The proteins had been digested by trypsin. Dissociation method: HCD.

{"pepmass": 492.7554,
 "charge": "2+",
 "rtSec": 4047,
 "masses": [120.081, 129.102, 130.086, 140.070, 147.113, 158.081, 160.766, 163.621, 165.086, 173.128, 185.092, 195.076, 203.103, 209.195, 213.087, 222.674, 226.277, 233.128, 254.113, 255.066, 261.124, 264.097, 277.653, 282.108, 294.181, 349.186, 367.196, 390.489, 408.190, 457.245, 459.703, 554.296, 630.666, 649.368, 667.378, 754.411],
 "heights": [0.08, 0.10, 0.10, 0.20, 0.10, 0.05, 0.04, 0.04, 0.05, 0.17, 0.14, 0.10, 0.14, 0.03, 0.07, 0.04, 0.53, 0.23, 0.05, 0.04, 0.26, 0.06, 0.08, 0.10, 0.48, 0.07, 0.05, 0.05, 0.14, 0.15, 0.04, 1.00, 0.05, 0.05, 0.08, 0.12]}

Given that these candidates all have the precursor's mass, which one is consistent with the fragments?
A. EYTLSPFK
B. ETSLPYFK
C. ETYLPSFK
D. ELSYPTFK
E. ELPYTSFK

Candidate B: ETSLPYFK. Ion matches (b and y): 2 for A, 7 for B, 3 for C, 2 for D and 2 for E.

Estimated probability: 99%
Annotated peaks: 147.113 y1+; 294.181 y2+; 457.245 y3+; 554.296 y4+; 277.653 y4++; 667.378 y5+; 754.411 y6+; 129.102 y1-H2O+; 130.086 y1-NH3+; 213.087 b2-H2O+; 203.103 a2+; 233.128 int(PY-CO); 261.124 int(PY); 408.190 int(PYF); 120.081 immonium F